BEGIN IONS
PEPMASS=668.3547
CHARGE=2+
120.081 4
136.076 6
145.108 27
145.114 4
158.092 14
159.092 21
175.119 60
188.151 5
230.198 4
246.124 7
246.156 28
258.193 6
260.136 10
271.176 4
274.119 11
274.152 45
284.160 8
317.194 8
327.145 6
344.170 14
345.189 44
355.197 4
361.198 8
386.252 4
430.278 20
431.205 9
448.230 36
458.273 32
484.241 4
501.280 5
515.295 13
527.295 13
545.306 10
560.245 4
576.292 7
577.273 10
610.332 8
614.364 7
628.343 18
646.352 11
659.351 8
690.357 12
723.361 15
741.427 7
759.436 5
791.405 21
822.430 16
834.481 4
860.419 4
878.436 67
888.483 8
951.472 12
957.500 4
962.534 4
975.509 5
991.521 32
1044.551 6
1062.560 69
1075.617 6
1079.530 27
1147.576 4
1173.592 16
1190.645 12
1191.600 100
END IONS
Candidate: (itraq4)-EALSTLESWR
Reliability: 99%
Formula: C56[13C]3H94N15[15N]O19; Calculated mass: 1334.6952 Da; Share of listed intensity explained: 68%; Organism: Mus musculus; Observed mass: 1334.695 Da; Stretches of unproven order: none
Ion assignments: 1062.56 y(9), 878.44 y(7), 175.12 y(1), 274.15 b(1), 345.19 b(2), 448.23 y(3), 458.27 b(3), 991.52 y(8), 246.16 a(1), 145.11 cleaved tag, 159.09 imm. W, 791.41 y(6), 430.28 a(3), 628.34 b(5)-H2O, 158.09 y(1)-NH3, 344.17 y(2)-NH3, 527.30 b(4)-H2O, 690.36 y(5), 646.35 b(5), 274.12 internal SW, 545.31 b(4), 577.27 y(4), 431.21 y(3)-NH3, 317.19 a(2), 659.35 parent-H2O^2, 361.20 y(2), 888.48 b(7), 741.43 b(6)-H2O, 246.12 internal SW-CO, 1044.55 y(9)-H2O, 975.51 b(8), 759.44 b(6), 860.42 y(7)-H2O, 957.50 b(8)-H2O, 560.25 y(4)-NH3

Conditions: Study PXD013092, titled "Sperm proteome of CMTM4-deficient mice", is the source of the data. Taxonomy: Mus musculus. Experimental condition: material: sperm; itraq mix: Cmtm4 knockout and wild type. The proteins had been digested by trypsin. Mass spectrometer: Q Exactive.